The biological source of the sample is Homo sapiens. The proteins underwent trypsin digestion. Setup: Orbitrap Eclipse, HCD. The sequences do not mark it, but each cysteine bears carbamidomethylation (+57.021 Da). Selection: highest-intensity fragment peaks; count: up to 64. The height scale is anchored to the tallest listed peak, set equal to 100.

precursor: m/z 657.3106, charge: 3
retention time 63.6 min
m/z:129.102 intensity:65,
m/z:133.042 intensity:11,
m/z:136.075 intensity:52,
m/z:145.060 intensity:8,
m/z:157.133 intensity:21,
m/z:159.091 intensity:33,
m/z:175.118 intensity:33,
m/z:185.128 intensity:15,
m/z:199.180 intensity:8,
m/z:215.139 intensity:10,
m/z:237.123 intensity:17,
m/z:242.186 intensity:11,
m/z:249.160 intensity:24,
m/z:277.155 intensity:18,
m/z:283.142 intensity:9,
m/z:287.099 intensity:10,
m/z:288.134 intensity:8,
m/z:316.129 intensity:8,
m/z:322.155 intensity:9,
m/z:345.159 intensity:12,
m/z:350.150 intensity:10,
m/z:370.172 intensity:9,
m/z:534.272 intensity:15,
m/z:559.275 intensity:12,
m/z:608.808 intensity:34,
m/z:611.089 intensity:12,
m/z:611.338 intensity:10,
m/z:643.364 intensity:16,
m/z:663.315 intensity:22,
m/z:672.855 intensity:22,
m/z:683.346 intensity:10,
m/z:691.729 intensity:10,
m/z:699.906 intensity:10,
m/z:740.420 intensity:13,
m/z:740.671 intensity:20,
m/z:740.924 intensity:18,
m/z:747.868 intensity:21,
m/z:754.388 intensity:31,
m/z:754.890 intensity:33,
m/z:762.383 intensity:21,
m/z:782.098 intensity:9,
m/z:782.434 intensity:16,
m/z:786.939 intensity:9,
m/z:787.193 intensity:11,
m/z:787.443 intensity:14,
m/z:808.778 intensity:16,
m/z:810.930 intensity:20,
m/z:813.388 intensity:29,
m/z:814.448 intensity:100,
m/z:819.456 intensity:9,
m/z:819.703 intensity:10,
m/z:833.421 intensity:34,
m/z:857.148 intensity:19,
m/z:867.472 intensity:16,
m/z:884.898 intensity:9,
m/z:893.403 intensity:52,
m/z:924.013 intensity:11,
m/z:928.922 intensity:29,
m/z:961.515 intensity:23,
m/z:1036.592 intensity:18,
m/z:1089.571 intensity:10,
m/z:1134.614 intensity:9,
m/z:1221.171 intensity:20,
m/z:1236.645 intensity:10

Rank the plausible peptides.
LACMEEFQKAVELMDR - high, 99%

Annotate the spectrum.
immonium C(cam) 133.042; a2 157.133; y1 175.118; b2 185.128; b3 345.159; y4 534.272; y5 663.315; y11²⁺ 683.346; y12²⁺ 747.868; y6 762.383; y13²⁺ 813.388; y7 833.421; y14-NH3²⁺ 884.898; y14²⁺ 893.403; y15²⁺ 928.922; y8 961.515; y9 1089.571; y10 1236.645

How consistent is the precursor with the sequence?
Expected m/z 657.3109; deviation -0.4 ppm.

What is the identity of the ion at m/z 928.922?
The ion observed at m/z 928.922 is y15²⁺. It represents the last 15 residues (ACMEEFQKAVELMDR), charge 2+.

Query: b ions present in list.
b2 and b3.

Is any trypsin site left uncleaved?
The number of missed sites is 1: after K9.